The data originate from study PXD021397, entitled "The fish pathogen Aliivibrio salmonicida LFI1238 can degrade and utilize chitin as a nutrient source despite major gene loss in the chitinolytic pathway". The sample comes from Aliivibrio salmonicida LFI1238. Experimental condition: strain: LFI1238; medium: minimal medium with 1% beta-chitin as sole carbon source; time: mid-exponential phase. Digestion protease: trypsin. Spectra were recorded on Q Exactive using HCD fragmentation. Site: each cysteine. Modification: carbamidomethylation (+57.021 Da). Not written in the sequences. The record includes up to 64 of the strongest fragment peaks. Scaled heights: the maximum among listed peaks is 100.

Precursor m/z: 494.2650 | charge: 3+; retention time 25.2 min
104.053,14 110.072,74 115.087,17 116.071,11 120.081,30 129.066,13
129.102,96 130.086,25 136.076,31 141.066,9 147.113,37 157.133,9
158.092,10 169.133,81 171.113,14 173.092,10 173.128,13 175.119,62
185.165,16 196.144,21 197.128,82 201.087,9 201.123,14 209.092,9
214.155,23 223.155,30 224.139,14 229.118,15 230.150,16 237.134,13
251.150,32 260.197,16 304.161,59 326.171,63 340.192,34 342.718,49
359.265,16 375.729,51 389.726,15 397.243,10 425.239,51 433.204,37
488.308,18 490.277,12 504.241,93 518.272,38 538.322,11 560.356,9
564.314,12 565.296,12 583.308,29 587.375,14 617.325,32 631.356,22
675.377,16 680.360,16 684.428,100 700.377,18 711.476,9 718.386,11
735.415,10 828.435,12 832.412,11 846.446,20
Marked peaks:
- 110.072: imm. H
- 158.092: y1-NH3
- 175.119: y1
- 304.161: y2
- 433.204: y3
- 504.241: y4
- 518.272: b5-H2O
- 617.325: y5
- 631.356: b6-H2O
- 718.386: b7-H2O
- 832.412: y7
- 846.446: b8-H2O
Sequence: EGLVHISQIAEER (confidence 99%)
PTMs: none; Molecular formula: C63H105N19O22; Share of listed intensity explained: 26%; Order not fixed by the main ion series: E1-I6, S7-Q8
Looks chimeric with: QLTKEPVPVEVLK (3+), giving y1 147.113, y2 260.197, y3 359.265, y4 488.308, y5 587.375, y6 684.428